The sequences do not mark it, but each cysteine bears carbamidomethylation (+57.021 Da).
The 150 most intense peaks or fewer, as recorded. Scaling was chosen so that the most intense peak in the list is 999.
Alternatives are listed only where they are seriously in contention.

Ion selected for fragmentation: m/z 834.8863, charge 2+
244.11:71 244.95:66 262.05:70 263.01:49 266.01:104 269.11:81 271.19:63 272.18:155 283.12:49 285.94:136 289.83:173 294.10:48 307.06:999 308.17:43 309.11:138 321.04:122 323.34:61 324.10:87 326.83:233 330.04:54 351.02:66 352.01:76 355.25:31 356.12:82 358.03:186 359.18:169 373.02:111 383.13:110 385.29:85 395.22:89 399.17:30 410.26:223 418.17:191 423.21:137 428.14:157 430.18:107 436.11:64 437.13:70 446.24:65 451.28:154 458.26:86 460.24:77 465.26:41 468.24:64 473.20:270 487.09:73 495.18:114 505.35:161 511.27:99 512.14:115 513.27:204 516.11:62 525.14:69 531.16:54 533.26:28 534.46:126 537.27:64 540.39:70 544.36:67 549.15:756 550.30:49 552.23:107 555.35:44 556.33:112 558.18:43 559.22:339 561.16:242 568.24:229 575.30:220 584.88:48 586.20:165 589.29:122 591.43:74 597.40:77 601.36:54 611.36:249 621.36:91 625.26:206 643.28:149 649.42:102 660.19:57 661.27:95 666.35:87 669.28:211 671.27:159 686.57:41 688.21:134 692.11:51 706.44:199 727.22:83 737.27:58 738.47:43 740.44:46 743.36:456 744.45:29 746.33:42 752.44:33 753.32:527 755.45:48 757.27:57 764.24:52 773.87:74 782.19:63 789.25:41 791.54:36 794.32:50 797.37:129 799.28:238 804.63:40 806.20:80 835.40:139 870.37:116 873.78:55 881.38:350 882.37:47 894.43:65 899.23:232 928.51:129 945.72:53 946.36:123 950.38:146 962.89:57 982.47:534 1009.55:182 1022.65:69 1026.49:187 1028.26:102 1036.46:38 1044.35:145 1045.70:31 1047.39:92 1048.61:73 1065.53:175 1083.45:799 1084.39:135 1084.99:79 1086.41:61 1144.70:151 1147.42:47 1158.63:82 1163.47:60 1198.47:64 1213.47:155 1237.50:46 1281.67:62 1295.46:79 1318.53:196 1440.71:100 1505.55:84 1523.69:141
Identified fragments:
| m/z | ion |
|---|---|
| 294.10 | y2 |
| 511.27 | y4 |
| 625.26 | y5 |
| 753.32 | y6 |
| 881.38 | y7 |
| 982.47 | y8 |
| 1083.45 | y9 |
| 1440.71 | y12 |
| 473.20 | b4 |
| 586.20 | b5 |
| 1044.35 | b9 |
| 1158.63 | b10 |
| 1318.53 | b11 |
| 568.24 | b5-H2O |
| 669.28 | b6-H2O |
| 1026.49 | b9-H2O |
| 1505.55 | b13-NH3 |
| 558.18 | a5 |
| 882.37 | y7 isotope |
| 1084.39 | y9 isotope |
Assignment: VEDEITTQQNCGFK
Conf.: 0.99
PTMs: only the fixed ones; Bonds covered: 10 of 13; Order not fixed by the main ion series: V1-E2, D3-E4, F13-K14

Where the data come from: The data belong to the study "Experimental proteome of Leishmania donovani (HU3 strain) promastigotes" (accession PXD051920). The sample analysed here came from Leishmania donovani. Sample conditions: strain: HU3; material: promastigote cells; time: mid-logarithmic growth phase; medium: RPMI with 10% fetal bovine serum and hemin. Cleaved with trypsin. For these measurements the instrument was LTQ Orbitrap Velos. MS2 resolution: low (0.5 m/z tolerance).